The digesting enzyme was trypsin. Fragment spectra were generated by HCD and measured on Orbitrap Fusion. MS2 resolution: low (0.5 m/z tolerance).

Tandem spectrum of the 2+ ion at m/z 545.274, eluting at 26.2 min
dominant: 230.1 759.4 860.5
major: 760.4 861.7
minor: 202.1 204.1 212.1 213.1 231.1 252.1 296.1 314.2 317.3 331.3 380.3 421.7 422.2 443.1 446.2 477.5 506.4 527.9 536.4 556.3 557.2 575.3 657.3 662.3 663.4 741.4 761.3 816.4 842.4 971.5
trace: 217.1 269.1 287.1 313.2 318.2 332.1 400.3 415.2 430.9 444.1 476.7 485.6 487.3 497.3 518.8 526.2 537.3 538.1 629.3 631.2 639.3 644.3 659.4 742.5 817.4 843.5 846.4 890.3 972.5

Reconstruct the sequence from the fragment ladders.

Precursor m/z 545.274, charge 2+, neutral mass 1088.533 Da.

y ladder from the C-terminus, baseline water + proton = 19.018:
y2 204.1: +185.1 = possibly A + N, or G + K/Q (order not shown)
y3 317.3: +113.2 = L/I
y4 446.2: +128.9 = E
y5 575.3: +129.1 = E
y6 662.3: +87.0 = S
y7 759.4: +97.1 = P
y8 860.5: +101.1 = T
MH+ minus the last y ion: 229.0 = possibly D + N, or K/Q + T (order not shown)

Start at 1.007 (a proton) and follow the b series from the N-terminus:
b2 230.1: +229.1 = possibly D + N, or K/Q + T (order not shown)
b3 331.3: +101.2 = T

Partial sequence: <229.1>TPSEEL<185.1>. Any L could be I.

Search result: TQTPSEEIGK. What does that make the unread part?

- TQ: calculated 229.106, observed 229.1
- GK: calculated 185.116, observed 185.1
Whole peptide: calculated 1088.535 Da, measured 1088.533.

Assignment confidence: very high, 99%
Fragment matches:
a2: 202.1
y2: 204.1
b2-H2O: 212.1
b2-NH3: 213.1
b2: 230.1
b3-H2O: 313.2
b3-NH3: 314.2
y3: 317.3
b3: 331.3
y7^2+: 380.3
a4: 400.3
y4: 446.2
a5: 487.3
b5-H2O: 497.3
prec-H2O^2+: 536.4
y5: 575.3
y6: 662.3
y6 M+1: 663.4
y7-H2O: 741.4
y7: 759.4
y7 M+1: 760.4
y8-H2O: 842.4
y8: 860.5
y8 M+1: 861.7
y9-NH3: 971.5
y9-NH3 M+1: 972.5